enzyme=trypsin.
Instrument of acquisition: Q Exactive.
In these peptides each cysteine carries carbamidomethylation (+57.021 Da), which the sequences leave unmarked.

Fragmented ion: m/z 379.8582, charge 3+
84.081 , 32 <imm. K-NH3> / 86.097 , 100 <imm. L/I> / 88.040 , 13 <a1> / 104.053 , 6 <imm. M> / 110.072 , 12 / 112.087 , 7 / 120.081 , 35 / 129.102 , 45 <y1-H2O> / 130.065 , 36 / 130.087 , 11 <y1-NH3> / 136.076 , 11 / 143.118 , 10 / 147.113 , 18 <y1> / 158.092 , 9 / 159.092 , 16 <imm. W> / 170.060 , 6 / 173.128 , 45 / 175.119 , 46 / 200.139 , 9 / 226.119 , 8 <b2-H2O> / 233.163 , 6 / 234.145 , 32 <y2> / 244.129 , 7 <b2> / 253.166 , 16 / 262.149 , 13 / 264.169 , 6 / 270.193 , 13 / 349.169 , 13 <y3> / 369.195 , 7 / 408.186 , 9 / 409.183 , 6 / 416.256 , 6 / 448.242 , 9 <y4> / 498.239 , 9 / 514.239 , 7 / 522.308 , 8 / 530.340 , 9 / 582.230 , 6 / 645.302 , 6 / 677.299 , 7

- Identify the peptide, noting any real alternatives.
  DKIWM(ox)VDSK
How sure: 99%

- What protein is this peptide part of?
  Malic enzyme NAD-binding domain-containing protein (DPMN_050874, A0A9D4CIQ5), residues 13 to 21.

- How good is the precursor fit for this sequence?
  The mass error is -0.7 ppm, as the calculated m/z is 379.8585.

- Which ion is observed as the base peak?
  Peak m/z 86.097 -> imm. L/I: the immonium ion of leucine or isoleucine.